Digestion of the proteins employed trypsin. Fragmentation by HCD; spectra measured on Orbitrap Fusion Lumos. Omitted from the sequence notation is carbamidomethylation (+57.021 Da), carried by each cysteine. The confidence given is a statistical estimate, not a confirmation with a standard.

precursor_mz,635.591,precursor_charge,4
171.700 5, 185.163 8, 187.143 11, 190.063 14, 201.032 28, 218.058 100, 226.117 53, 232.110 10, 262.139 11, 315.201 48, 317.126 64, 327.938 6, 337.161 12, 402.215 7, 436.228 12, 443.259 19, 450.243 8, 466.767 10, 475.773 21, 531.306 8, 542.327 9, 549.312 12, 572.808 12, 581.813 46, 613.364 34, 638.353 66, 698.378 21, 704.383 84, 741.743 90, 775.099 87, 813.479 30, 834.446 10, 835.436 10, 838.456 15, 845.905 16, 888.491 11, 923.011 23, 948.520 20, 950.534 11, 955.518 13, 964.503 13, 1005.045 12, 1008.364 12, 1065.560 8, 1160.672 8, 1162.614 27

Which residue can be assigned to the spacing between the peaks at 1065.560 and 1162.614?
The spacing of 97.054 matches proline (P), whose residue mass is 97.053.

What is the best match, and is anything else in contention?
GCVLGAHAVVKGDIPDHSIAVGAPAK (high)

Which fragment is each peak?
190.06 → a2
218.06 → b2
226.12 → internal GAP
315.20 → y3
317.13 → b3
337.16 → internal GAHA
443.26 → y5
466.77 → y10-H2O++
475.77 → y10++
542.33 → y6
572.81 → y12-H2O++
581.81 → y12++
613.36 → y7
638.35 → y13++
741.74 → y23+++
813.48 → y9
923.01 → y19++
950.53 → y10
964.50 → b10
1065.56 → y11
1162.61 → y12

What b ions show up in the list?
b2, b3 and b10.